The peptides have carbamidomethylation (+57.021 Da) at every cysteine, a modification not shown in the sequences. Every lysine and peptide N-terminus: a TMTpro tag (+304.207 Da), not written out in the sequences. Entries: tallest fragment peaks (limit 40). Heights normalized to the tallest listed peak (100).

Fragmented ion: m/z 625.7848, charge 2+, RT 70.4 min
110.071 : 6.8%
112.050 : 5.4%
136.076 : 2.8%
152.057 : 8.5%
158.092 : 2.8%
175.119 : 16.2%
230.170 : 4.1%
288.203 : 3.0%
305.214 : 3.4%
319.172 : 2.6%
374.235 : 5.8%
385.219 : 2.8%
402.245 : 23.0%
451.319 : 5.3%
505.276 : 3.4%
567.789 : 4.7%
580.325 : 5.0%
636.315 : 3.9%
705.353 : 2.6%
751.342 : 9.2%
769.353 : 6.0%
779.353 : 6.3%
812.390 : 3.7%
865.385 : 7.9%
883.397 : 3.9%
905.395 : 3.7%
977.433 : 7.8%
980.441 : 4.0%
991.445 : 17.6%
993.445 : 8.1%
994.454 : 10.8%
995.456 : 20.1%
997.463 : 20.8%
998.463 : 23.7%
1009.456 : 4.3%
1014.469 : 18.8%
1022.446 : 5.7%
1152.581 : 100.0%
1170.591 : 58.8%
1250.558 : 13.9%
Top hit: S[Phospho]MMDNIR (prob. 99%)
Elemental formula: C41[13C]7H85N12[15N]2O18PS2
Theoretical neutral mass: 1249.5521 Da
Mass error: +2.4 ppm
Explained intensity: 20%
Peaks accounted for:
110.071 : 6.8% n/a
112.050 : 5.4% n/a
136.076 : 2.8% n/a
152.057 : 8.5% n/a
158.092 : 2.8% y1-NH3
175.119 : 16.2% y1
230.170 : 4.1% n/a
288.203 : 3.0% y2
305.214 : 3.4% whole tag
319.172 : 2.6% n/a
374.235 : 5.8% n/a
385.219 : 2.8% y3-NH3
402.245 : 23.0% y3
451.319 : 5.3% n/a
505.276 : 3.4% b2-H3PO4
567.789 : 4.7% n/a
580.325 : 5.0% n/a
636.315 : 3.9% b3-H3PO4
705.353 : 2.6% n/a
751.342 : 9.2% b4-H3PO4
769.353 : 6.0% n/a
779.353 : 6.3% y6
812.390 : 3.7% n/a
865.385 : 7.9% b5-H3PO4
883.397 : 3.9% n/a
905.395 : 3.7% n/a
977.433 : 7.8% n/a
980.441 : 4.0% n/a
991.445 : 17.6% n/a
993.445 : 8.1% n/a
994.454 : 10.8% n/a
995.456 : 20.1% n/a
997.463 : 20.8% n/a
998.463 : 23.7% n/a
1009.456 : 4.3% n/a
1014.469 : 18.8% n/a
1022.446 : 5.7% n/a
1152.581 : 100.0% n/a
1170.591 : 58.8% n/a
1250.558 : 13.9% prec

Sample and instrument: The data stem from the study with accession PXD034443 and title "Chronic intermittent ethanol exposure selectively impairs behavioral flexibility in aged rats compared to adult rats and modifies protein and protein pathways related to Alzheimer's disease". Taxonomy: Rattus norvegicus. The sample: material: hippocampus; time: young adult (8 weeks old at start); extract: phosphopeptide enrichment; tmt mix: ethanol gavage and water gavage rats; fraction: 10. The proteins underwent trypsin digestion. MS instrument: Q Exactive HF.